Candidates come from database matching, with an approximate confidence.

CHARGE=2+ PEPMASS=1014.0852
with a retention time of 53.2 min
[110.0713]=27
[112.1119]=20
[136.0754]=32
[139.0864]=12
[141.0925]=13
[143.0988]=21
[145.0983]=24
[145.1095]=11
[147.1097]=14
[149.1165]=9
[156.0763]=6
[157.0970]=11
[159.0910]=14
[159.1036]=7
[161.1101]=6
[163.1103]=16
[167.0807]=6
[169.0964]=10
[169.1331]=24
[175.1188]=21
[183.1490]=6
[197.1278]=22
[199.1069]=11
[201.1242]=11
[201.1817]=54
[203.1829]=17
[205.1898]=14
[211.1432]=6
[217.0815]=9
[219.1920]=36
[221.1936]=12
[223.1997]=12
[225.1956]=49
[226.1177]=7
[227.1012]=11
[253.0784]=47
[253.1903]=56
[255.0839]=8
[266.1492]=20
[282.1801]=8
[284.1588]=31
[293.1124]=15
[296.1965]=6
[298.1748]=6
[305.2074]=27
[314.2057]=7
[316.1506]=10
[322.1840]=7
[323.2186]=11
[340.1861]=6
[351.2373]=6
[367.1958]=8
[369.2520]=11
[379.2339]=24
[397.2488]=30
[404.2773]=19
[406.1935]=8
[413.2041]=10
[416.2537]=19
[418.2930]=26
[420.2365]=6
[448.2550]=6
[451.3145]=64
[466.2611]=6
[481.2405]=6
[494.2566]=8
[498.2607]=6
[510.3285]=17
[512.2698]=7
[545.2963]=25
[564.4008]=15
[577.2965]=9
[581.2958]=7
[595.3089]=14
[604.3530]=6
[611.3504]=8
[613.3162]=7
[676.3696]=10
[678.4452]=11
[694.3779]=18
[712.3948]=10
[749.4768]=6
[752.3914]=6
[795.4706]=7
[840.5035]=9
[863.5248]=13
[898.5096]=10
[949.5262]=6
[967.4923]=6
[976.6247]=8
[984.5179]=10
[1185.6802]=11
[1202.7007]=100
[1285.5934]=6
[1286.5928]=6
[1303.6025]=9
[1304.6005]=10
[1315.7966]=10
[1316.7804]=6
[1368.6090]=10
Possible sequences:
1. VDTPVSLIPEINANLK(itraq8) 0.99
Modified residues: an iTRAQ 8-plex tag on K16
Molecular formula: C84[13C]7H155N22[15N]O28
Error: -2.9 ppm
Cleavages seen: 11 of 15
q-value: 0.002
Neutral mass: 2026.156 Da
Fragment assignments: 451.31 -> y1 | 564.40 -> y2 | 678.45 -> y3 | 749.48 -> y4 | 863.52 -> y5 | 976.62 -> y6 | 1202.70 -> y8 | 1315.80 -> y9 | 316.15 -> b3 | 413.20 -> b4 | 512.27 -> b5 | 712.39 -> b7 | 1185.68 -> y8-NH3 | 898.51 -> y14-NH3++ | 494.26 -> b5-H2O | 581.30 -> b6-H2O | 694.38 -> b7-H2O | 266.15 -> int PVS-H2O | 284.16 -> int PVS | 296.20 -> int SLI-H2O | 298.17 -> int TPV | 314.21 -> int SLI | 340.19 -> int IPE | 510.33 -> int PVSLI

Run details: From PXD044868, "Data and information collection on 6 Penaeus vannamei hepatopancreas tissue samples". Sample organism: Penaeus vannamei. Experimental condition: material: hepatopancreas; treatment: white spot syndrome virus infection; time: 12 h post infection. The proteins had been digested by trypsin. These spectra were measured on Q Exactive HF.